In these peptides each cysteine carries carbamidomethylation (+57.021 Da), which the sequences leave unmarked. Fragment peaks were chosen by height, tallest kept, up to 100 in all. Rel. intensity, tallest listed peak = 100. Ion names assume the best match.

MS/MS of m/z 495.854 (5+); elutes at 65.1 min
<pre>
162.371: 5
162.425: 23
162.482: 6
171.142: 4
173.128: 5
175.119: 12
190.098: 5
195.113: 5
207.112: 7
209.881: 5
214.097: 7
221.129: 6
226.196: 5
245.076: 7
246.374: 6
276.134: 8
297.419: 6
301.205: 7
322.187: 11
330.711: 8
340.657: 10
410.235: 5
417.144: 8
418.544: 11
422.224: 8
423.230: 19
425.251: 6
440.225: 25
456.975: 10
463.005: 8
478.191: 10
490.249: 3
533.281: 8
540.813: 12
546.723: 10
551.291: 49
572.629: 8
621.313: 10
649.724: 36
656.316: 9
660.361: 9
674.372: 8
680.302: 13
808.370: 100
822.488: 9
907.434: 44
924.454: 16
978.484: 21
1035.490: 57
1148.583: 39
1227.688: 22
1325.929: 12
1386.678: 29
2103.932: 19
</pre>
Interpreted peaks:
y1 +R 175.119
y2 +F 322.187
y3 +T 423.230
y4 +Q 551.291
b3 +RQH 422.224
b4^2+ +E 276.134
b5 +E 680.302
b5^2+ 340.657
b6 +Q 808.370
b7 +V 907.434
b8 +Q 1035.490
b9 +I 1148.583
b10^2+ +Y 656.316
y4-H2O 533.281
internal DE 245.076
Match: RQHEEQVQIYKDELQQTFR
P(correct): 99%
Mods: none; Matched intensity: 49%; Backbone bonds with an ion: 12 of 18; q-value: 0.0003

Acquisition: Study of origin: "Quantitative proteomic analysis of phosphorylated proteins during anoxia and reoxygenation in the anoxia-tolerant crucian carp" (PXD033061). Sampled organism(s): Carassius carassius. Recorded for this sample: material: brain; extract: phosphopeptides (TiO2 enrichment). Peptides were produced with trypsin as the protease. Instrument used: Q Exactive.